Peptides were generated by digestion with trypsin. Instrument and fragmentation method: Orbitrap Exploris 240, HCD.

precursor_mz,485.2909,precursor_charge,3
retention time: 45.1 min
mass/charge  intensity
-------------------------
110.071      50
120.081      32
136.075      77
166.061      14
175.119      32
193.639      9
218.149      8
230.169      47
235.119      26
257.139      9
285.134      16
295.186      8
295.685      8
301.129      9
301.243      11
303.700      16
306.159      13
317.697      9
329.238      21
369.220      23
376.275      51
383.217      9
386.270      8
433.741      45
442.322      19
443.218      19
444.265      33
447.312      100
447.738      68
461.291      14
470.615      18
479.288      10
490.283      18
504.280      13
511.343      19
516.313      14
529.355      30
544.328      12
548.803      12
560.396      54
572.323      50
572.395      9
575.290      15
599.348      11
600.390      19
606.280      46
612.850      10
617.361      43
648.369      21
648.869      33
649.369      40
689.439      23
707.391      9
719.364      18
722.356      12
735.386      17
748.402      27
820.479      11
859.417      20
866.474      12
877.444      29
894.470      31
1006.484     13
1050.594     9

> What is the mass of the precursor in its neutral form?
1452.851 Da, i.e. (m/z − 1.00728) × 3.

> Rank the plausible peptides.
  (+229.16)-RFTMELAK(+229.16) (confidence 99%)

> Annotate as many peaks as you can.
immonium F = 120.081; b1^2+ = 193.639; whole tag = 230.169; b3^2+ = 317.697; y1 = 376.275; b4^2+ = 383.217; b1 = 386.270; y2 = 447.312; b5^2+ = 447.738; parent-H2O^3+ = 479.288; b6^2+ = 504.280; b2-NH3 = 516.313; y3 = 560.396; b3-NH3 = 617.361; y4 = 689.439; b4-NH3 = 748.402; y5 = 820.479; a5 = 866.474; b5-NH3 = 877.444; b5 = 894.470
Looks chimeric with: (+229.16)-VLSAPPHFHFGQTNR (4+, m/z 485.01): y1 = 175.119; b2 = 442.322; b3 = 529.355; y5 = 575.290; b4 = 600.390; y6 = 722.356; y7 = 859.417; y8 = 1006.484